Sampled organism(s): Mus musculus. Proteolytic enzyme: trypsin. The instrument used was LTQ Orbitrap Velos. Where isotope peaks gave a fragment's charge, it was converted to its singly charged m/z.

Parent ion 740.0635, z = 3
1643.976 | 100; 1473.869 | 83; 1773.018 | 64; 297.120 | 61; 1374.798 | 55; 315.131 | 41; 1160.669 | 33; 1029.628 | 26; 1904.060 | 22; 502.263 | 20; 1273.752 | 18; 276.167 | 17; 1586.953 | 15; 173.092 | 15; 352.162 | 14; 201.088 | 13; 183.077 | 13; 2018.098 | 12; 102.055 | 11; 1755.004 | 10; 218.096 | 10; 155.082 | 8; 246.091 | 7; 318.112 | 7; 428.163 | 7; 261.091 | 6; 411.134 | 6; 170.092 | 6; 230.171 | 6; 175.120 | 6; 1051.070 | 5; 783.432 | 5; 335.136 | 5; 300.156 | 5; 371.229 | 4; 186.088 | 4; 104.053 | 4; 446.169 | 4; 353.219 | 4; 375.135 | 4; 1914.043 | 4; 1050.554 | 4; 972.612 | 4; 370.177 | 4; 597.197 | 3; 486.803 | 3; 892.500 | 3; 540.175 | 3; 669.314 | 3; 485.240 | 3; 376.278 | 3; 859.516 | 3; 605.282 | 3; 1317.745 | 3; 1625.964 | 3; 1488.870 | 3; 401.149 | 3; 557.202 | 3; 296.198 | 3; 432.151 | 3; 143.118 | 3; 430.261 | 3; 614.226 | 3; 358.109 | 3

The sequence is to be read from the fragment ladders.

Converting the precursor at m/z 740.0635 (3+) to neutral mass gives 2217.169 Da.

y ladder as read from the C-terminus, with water plus a proton (19.018) as the base:
y1 175.120: +156.102 = R
y2 276.167: +101.047 = T
y4 502.263: +226.096 = perhaps E + P (order unknown)
y5 859.516: +357.253 = K(+229.16)
y6 972.612: +113.096 = L/I
y7 1029.628: +57.016 = G
y8 1160.669: +131.041 = M
y9 1273.752: +113.083 = L/I
y10 1374.798: +101.046 = T
y11 1473.869: +99.071 = V
y12 1586.953: +113.084 = L/I
y13 1643.976: +57.023 = G
y14 1773.018: +129.042 = E
y15 1904.060: +131.042 = M
y16 2018.098: +114.038 = N
Subtracting the last y ion from MH+: 200.08 = perhaps A + E (order unknown)

b ladder as read from the N-terminus, with a proton (1.007) as the base:
b2 201.088: +200.081 = perhaps A + E (order unknown)
b3 315.131: +114.043 = N
b4 446.169: +131.038 = M

The steps fix (200.081 Da)NMEGLVTLMGLK(tmt)(226.096 Da)TR, where a mass stands for residues that they leave open. I and L are not distinguished.

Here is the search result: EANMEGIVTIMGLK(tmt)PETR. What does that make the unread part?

EA accounts for the 200.081 gap (calc. 200.080).
PE accounts for the 226.096 gap (calc. 226.095).
Whole peptide: calculated 2217.170 Da, measured 2217.169.

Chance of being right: 99%
Peak assignments: 102.06 = a1; 104.05 = M immonium; 173.09 = a2; 175.12 = y1; 183.08 = b2-H2O; 186.09 = int. AN; 201.09 = b2; 218.10 = int. NM-CO; 230.17 = intact tag; 246.09 = int. NM; 261.09 = int. ME; 276.17 = y2; 297.12 = b3-H2O; 300.16 = int. EGI; 315.13 = b3; 318.11 = int. MEG; 371.23 = int. GIVT; 375.14 = int. NME; 428.16 = b4-H2O; 430.26 = y5++; 446.17 = b4; 485.24 = y4-NH3; 486.80 = y6++; 502.26 = y4; 557.20 = b5-H2O; 614.23 = b6-H2O; 859.52 = y5; 972.61 = y6; 1029.63 = y7; 1160.67 = y8; 1273.75 = y9; 1374.80 = y10; 1473.87 = y11; 1586.95 = y12; 1625.96 = y13-H2O; 1643.98 = y13; 1755.00 = y14-H2O; 1773.02 = y14; 1904.06 = y15; 2018.10 = y16